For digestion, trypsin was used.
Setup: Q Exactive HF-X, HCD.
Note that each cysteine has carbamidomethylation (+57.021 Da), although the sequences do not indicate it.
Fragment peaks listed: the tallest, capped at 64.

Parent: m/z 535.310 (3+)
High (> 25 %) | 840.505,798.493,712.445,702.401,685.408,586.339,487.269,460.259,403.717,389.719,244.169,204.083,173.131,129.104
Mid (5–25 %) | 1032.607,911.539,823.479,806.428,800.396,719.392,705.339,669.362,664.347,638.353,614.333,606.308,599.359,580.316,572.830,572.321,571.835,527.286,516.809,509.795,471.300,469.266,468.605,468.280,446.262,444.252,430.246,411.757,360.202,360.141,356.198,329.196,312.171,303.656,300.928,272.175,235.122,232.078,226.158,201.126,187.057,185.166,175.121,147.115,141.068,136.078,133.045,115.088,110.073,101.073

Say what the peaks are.
175.121: y1, 329.196: y3, 430.246: y4, 487.269: y5, 586.339: y6, 685.408: y7, 798.493: y8, 468.280: y9²⁺, 1032.607: y10, 516.809: y10²⁺, 702.401: y13²⁺, 468.605: y13³⁺, 201.126: b2, 444.252: b4, 669.362: b6, 806.428: b7, 403.717: b7²⁺, 460.259: b8²⁺, 509.795: b9²⁺, 312.171: y3-NH3, 571.835: y11-H2O²⁺, 572.321: y11-NH3²⁺, 173.131: a2, 235.122: PH internal, 101.073: imm. Q, 110.073: imm. H

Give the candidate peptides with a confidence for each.
SLKDQPHIVVGTPGR
Assignment confidence: almost certain